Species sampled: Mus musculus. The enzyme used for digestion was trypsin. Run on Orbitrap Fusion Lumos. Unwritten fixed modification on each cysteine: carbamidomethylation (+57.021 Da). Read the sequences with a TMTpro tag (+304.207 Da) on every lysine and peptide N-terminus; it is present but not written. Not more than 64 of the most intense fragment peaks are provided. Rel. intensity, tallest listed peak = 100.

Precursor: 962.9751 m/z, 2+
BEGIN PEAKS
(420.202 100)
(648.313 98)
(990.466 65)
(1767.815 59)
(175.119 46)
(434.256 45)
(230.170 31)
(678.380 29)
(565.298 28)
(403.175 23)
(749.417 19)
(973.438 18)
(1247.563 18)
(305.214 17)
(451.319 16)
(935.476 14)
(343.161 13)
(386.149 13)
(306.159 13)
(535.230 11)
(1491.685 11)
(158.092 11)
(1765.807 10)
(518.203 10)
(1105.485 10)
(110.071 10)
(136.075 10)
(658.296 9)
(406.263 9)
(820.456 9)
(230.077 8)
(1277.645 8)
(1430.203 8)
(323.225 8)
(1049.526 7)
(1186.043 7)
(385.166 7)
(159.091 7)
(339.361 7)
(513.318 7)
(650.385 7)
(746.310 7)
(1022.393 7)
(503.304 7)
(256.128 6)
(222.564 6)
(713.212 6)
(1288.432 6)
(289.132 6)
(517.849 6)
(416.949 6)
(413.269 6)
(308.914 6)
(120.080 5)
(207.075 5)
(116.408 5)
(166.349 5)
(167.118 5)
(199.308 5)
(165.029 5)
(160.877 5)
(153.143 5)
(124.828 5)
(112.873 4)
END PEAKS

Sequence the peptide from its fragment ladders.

The precursor has m/z 962.9751 and charge 2+, which gives a neutral mass of 1923.936 Da.

The y series goes from the C-terminus, and its starting value is water plus a proton (19.018):
y1 175.119: +156.101 = R
y2 306.159: +131.040 = M
y3 420.202: +114.043 = N
y4 535.230: +115.028 = D
y5 648.313: +113.083 = L/I
y? 990.466: +342.153 = an open gap
y? 1105.485: +115.019 = D
y? 1247.563: +142.078 = perhaps A + A
y? 1491.685: +244.122 = possibly F + P, or L/I + M (order not shown)
What is left from the last y ion to MH+: 433.26 = E with the terminal +304.21

b ions, from the N-terminus, starting at a proton (1.007):
b1 434.256: +433.249 = E with the terminal +304.21
b2 565.298: +131.042 = M
b3 678.380: +113.082 = L/I
b4 749.417: +71.037 = A
b5 820.456: +71.039 = A
b6 935.476: +115.020 = D
b7 1049.526: +114.050 = N
b9 1277.645: +228.119 = possibly D + L/I, or E + V (order not shown)

So far the sequence reads EMLAADN[228.119]LDNMR, with masses in place of the unread parts. L = Leu or Ile.

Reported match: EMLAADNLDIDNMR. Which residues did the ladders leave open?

228.119 Da is LD, whose residues add up to 228.111.
The peptide's calculated mass is 1923.935 Da.

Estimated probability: 99%
Peak annotations: 175.119 -> y1; 306.159 -> y2; 420.202 -> y3; 535.230 -> y4; 648.313 -> y5; 990.466 -> y8; 1105.485 -> y9; 1247.563 -> y11; 1491.685 -> y13; 434.256 -> b1; 565.298 -> b2; 678.380 -> b3; 749.417 -> b4; 820.456 -> b5; 935.476 -> b6; 1049.526 -> b7; 1277.645 -> b9; 158.092 -> y1-NH3; 289.132 -> y2-NH3; 403.175 -> y3-NH3; 518.203 -> y4-NH3; 746.310 -> y6-NH3; 973.438 -> y8-NH3; 406.263 -> a1; 650.385 -> a3; 230.077 -> internal DN; 343.161 -> internal DNL; 305.214 -> intact tag